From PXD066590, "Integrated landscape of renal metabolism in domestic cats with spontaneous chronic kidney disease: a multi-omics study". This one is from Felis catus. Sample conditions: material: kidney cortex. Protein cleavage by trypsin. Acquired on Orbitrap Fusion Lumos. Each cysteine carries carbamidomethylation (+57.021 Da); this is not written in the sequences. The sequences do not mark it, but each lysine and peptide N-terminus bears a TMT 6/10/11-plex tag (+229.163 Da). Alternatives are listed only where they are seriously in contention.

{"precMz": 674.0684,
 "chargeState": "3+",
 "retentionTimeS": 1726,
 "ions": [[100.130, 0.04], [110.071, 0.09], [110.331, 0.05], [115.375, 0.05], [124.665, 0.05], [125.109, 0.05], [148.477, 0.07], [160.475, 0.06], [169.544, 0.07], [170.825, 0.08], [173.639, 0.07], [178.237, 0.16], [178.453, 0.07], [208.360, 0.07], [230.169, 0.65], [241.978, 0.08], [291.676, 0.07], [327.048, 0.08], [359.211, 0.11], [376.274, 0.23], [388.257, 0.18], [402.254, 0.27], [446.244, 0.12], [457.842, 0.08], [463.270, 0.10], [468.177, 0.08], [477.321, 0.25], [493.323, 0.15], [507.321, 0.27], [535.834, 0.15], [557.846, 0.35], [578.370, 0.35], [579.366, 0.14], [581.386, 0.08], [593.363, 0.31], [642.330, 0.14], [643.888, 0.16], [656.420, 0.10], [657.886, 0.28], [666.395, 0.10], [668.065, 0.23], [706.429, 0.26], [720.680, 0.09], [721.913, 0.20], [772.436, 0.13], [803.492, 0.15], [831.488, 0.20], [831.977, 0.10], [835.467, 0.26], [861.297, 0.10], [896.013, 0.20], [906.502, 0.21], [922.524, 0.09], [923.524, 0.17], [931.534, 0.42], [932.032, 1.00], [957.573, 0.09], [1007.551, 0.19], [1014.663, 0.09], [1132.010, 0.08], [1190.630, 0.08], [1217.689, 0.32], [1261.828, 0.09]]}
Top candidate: ESKPLTAEQTTK - 0.99
Elemental formula: C80[13C]12H157N18[15N]3O28
Calculated mass: 2019.1821 Da
Error: +0.7 ppm
Cleavages seen: 10 of 11
Protein's organism: Felis catus
Precursor neutral mass: 2019.183 Da
Residues whose order the peaks leave open: P4-L5
Identified fragments:
m/z 376.274: y1
m/z 477.321: y2
m/z 578.370: y3
m/z 706.429: y4
m/z 835.467: y5
m/z 906.502: y6
m/z 1007.551: y7
m/z 1217.689: y9
m/z 831.488: y11 2+
m/z 359.211: b1
m/z 446.244: b2
m/z 803.492: b3
m/z 402.254: b3 2+
m/z 507.321: b5 2+
m/z 557.846: b6 2+
m/z 593.363: b7 2+
m/z 657.886: b8 2+
m/z 721.913: b9 2+
m/z 772.436: b10 2+
m/z 668.065: p-H2O 3+
m/z 230.169: cleaved tag